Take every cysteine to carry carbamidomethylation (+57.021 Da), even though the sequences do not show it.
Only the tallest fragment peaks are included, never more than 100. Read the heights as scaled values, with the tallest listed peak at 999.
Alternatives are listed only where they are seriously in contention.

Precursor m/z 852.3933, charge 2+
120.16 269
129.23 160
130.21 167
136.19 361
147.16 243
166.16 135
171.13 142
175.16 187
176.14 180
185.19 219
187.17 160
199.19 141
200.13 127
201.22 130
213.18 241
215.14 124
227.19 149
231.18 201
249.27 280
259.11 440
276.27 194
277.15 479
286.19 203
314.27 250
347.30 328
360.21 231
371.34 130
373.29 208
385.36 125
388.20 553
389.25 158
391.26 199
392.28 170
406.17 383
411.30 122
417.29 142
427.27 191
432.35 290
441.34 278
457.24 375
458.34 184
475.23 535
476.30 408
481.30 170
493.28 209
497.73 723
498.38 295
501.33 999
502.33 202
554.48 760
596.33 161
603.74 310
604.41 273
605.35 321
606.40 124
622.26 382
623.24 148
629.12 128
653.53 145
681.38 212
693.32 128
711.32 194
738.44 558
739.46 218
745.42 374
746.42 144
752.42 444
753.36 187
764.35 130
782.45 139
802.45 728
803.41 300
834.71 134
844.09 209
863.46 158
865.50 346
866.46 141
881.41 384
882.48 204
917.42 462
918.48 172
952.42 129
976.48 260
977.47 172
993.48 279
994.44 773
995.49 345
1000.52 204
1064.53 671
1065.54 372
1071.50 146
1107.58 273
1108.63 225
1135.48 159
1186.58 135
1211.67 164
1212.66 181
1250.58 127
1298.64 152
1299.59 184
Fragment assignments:
147.16: y1 +K
347.30: y3 +SL
605.35: y5 +EE
752.42: y6 +F
865.50: y7 +L
993.48: y8 +Q
1064.53: y9 +A
1211.67: y10 +F
1298.64: y11 +S
277.15: b2 +(+27.99)-M(+15.99)T
406.17: b3 +E
493.28: b4 +S
711.32: b6 +FA
952.42: b8 +QL
129.23: y1-18
259.11: b2-18
388.20: b3-18
475.23: b4-18
622.26: b5-18
693.32: b6-18
120.16: immonium F
389.25: b3-18+i
623.24: b5-18+i
753.36: y6+i
866.46: y7+i
1065.54: y9+i
Best hit: (+27.99)-M(+15.99)TESFAQLFEESLK
Match probability: 90%
Runners-up: none in contention
Mods: formylation on the N-terminus and oxidation on M1; Share of listed intensity explained: 30%; Neutral mass: 1702.772 Da; Order taken from the database: M1-T2, S12-L13

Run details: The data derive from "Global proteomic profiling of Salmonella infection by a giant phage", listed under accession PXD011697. Sample details: organism: Salmonella enterica serovar Typhimurium; material: cells; medium: M9CA medium with glucose. Proteins were digested with trypsin. The data come from Orbitrap Fusion Lumos. MS2 resolution: low (0.5 m/z tolerance).